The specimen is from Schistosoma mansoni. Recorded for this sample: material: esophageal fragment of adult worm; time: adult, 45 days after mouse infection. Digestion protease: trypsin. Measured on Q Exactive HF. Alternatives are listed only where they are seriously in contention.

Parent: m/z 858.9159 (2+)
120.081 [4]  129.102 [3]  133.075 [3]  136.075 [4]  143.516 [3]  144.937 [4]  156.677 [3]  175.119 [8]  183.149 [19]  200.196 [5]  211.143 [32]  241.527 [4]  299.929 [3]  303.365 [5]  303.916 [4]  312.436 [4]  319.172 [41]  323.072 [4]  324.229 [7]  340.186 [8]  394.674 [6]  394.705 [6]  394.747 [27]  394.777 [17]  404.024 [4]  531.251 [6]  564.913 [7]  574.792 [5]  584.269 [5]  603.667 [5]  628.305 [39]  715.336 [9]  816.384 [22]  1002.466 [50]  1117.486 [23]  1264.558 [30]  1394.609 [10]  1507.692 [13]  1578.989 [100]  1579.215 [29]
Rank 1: LPLEFDWTSPPDGSR
Est. probability: 99%
Mods: none
Elemental formula: C78H113N19O25
Intensity explained: 51%
Termini: one end was not made by the enzyme
Assigned peaks: y9 (1002.47); y3 (319.17); y6 (628.31); b2 (211.14); y11 (1264.56); y10 (1117.49); y8 (816.38); a2 (183.15); y7 (715.34); int. PLE (340.19); y1 (175.12); b3 (324.23); y5 (531.25); Imm-F (120.08)